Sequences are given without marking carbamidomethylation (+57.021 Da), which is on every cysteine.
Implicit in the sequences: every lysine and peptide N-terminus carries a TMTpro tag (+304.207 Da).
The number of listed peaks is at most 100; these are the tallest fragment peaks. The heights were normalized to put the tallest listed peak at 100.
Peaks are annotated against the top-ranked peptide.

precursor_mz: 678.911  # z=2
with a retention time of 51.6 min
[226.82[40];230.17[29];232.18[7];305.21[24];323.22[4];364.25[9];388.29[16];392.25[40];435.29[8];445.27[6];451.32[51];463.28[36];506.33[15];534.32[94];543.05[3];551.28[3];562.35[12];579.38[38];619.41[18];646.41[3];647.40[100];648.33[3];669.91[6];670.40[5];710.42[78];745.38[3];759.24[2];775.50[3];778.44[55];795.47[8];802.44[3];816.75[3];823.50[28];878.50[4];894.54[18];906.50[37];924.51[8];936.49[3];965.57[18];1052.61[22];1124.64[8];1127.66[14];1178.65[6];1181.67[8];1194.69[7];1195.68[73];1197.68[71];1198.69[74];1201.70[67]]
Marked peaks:
451.32  y1
579.38  y2
710.42  y3
823.50  y4
894.54  y5
965.57  y6
392.25  b1
463.28  b2
534.32  b3
647.40  b4
778.44  b5
906.50  b6
562.35  y2-NH3
445.27  b2-H2O
364.25  a1
435.29  a2
506.33  a3
619.41  a4
878.50  a6
669.91  precursor-H2O^2+
670.40  precursor-NH3^2+
305.21  whole tag
Assignment: SAAIMQK (99%)
Modifications: only the fixed ones | Formula: C47[13C]14H107N11[15N]4O16S | Theoretical neutral mass: 1355.8092 Da | Share of listed intensity explained: 59% | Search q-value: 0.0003 | Protein's organism: Bdellovibrio bacteriovorus | Observed mass: 1355.807 Da | Residues the ladder does not order: none

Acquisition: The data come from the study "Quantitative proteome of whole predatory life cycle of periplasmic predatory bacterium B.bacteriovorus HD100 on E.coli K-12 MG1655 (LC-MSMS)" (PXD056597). Organism of origin: Bdellovibrio bacteriovorus HD100. Sample details: strain: HD100 and K-12 MG1655; material: cell pellet; genotype: wild type; medium: Ca/HEPES buffer. Peptides were generated by digestion with trypsin. The mass spectrometer used for acquisition was Orbitrap Fusion Lumos.